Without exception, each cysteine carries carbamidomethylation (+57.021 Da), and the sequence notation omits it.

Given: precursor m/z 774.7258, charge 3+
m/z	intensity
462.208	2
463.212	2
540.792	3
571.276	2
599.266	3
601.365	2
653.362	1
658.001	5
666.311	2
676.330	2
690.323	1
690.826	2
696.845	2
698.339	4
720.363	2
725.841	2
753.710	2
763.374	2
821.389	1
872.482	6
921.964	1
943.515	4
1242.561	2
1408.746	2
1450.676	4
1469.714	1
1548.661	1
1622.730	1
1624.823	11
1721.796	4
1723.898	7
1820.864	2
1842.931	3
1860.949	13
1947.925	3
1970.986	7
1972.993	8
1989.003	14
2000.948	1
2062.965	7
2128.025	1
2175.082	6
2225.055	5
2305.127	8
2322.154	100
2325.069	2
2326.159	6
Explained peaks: 462.208 b3, 540.792 y10(2+), 571.276 b9(2+), 599.266 b4, 601.365 y5, 690.323 b11(2+), 690.826 b11(2+) isotope, 698.339 b5, 725.841 b12(2+), 872.482 y8, 921.964 y17-H2O(2+), 943.515 y9, 1408.746 y13, 1450.676 b12, 1622.730 b14, 1624.823 y15, 1721.796 b15, 1723.898 y16, 1820.864 b16, 1842.931 y17-H2O, 1860.949 y17, 1970.986 y18-H2O, 1989.003 y18, 2062.965 b18, 2175.082 y19, 2322.154 precursor
ID: FWQHVSELNTHADGVVQNIK
Probability: 0.99
Calculated mass: 2321.1553 Da; Matched intensity: 79%; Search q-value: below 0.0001; Measured neutral mass: 2321.156 Da

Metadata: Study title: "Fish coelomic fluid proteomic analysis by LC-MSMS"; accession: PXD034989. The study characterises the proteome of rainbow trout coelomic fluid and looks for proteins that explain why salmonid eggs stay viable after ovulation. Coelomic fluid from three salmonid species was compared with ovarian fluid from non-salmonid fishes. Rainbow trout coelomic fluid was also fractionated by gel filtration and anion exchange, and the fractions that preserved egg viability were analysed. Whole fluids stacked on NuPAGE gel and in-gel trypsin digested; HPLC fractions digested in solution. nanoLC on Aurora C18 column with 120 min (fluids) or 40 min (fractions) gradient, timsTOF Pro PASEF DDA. Digestion of the proteins employed trypsin. Measurements were performed with timsTOF Pro as the instrument.